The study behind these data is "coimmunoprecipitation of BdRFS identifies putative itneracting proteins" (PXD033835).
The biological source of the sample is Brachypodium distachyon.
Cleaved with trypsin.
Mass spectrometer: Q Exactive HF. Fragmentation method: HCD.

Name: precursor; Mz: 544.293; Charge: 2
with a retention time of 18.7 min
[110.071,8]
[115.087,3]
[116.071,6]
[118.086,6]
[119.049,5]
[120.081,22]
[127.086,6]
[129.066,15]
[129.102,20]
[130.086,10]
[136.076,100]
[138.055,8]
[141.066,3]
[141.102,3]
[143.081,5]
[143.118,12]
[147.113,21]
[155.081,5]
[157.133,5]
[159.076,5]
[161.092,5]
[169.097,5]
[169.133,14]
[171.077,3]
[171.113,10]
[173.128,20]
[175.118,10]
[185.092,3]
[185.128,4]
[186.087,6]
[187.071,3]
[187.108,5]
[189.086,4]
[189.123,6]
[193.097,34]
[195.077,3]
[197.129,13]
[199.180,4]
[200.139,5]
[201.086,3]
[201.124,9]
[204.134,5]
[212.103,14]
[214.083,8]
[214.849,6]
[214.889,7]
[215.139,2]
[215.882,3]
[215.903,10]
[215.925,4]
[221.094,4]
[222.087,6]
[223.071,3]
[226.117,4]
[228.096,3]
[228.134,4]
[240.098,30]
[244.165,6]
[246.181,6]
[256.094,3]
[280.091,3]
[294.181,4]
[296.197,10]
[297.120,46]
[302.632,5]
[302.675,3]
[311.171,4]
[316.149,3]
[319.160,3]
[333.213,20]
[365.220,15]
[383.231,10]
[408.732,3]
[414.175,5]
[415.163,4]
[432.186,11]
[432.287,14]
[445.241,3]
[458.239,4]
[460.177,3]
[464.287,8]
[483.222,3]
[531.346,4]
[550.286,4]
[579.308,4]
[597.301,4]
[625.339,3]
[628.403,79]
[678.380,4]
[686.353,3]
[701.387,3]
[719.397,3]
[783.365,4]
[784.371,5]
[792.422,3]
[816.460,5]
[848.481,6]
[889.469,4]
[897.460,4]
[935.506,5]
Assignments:
136.076,imm. Y
628.403,y6
297.120,b3
193.097,internal GY-CO
240.098,b2
147.113,y1
333.213,y3
129.102,y1-H2O
212.103,a2
169.133,internal PV-CO
432.287,y4
197.129,internal PV
432.186,a4
296.197,internal PVV
383.231,internal PVVS
130.086,y1-NH3
186.087,internal QG
848.481,y8
222.087,b2-H2O
246.181,y2
169.097,internal VS-H2O
187.108,internal VS
531.346,y5
221.094,internal GY
280.091,b3-NH3
460.177,b4
223.071,b2-NH3
Best match: (pyro)-QQGYPVVSVK (confidence 99%)
PTMs: cyclisation to pyroglutamate on the N-terminus
Matched intensity: 56%
Cleavages seen: 8 of 9
Protein: Aminopeptidase (LOC100827486, I1HYR8)
Residues: 461-470
Taxon: Brachypodium distachyon
Neutral mass: 1086.571 Da
Order taken from the database: Q1-Q2